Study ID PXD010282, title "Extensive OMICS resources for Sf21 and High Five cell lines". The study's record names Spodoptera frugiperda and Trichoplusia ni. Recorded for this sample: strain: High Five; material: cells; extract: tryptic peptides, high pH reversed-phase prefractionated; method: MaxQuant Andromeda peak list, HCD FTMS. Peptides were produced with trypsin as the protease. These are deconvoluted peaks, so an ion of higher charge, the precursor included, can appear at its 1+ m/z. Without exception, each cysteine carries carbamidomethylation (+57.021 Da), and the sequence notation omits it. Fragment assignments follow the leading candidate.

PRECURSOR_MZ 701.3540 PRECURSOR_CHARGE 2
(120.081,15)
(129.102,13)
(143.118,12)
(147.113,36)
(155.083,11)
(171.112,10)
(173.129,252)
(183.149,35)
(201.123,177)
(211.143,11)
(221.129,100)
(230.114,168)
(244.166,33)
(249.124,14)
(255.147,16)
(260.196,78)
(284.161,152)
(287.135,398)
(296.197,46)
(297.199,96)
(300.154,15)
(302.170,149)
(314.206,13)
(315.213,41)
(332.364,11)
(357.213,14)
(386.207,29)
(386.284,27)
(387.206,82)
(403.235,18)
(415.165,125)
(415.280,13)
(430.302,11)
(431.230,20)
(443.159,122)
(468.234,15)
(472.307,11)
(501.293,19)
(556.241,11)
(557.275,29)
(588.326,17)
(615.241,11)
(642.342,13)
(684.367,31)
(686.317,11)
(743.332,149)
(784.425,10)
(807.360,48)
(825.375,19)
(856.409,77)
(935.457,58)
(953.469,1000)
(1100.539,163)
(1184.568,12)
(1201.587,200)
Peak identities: 147.113 -> y(1), 686.317 -> y(6), 743.332 -> y(7), 953.469 -> y(9), 1100.539 -> y(10), 1201.587 -> y(11), 201.123 -> b(2), 302.170 -> b(3), 129.102 -> y(1)-H2O, 935.457 -> y(9)-H2O, 468.234 -> y(9)-H2O^2, 1184.568 -> y(11)-NH3, 284.161 -> b(3)-H2O, 431.230 -> b(4)-H2O, 173.129 -> a(2), 143.118 -> internal LG-CO, 171.112 -> internal LG, 183.149 -> internal PL-CO, 211.143 -> internal PL, 221.129 -> internal TF-CO, 249.124 -> internal TF, 300.154 -> internal LGE, 120.081 -> immonium F
Rank 1: TVTFPLGEGSEHK [0.99]
Chemical formula: C62H96N16O21; Theoretical neutral mass: 1400.6936 Da; Measured neutral mass: 1400.693 Da; Stretches of unproven order: T1-V2, P5-L6, E8-H12